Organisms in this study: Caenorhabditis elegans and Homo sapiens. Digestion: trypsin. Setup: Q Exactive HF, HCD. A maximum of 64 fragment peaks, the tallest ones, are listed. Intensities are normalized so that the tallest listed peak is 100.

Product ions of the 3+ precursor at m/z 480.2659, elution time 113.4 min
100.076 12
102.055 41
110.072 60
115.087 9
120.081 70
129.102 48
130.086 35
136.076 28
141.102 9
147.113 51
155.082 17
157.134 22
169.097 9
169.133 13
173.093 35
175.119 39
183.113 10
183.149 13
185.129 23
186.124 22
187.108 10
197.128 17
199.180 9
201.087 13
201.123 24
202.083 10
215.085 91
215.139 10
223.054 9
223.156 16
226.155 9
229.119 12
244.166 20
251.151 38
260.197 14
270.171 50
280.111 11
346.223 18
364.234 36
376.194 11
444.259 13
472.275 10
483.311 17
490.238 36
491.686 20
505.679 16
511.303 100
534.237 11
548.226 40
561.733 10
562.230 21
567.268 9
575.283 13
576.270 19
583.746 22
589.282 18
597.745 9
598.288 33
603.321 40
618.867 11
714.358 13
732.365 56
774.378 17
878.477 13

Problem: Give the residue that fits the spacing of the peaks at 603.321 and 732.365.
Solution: Peak-to-peak difference 129.044; matches glutamate (E), residue mass 129.043.

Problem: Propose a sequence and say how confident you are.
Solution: HLLFPVELNNSR
Confidence: 99%

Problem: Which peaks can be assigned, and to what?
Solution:
102.055 → immonium E
110.072 → immonium H
120.081 → immonium F
175.119 → y1
223.156 → a2
251.151 → b2
346.223 → b3-H2O
364.234 → b3
376.194 → y3
483.311 → a4
490.238 → y4
511.303 → b4
603.321 → y5
714.358 → y6-H2O
732.365 → y6

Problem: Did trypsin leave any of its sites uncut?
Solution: No missed cleavages.

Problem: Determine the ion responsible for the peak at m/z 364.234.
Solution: m/z 364.234 is identified as b3, representing the first 3 residues (HLL), charge 1+.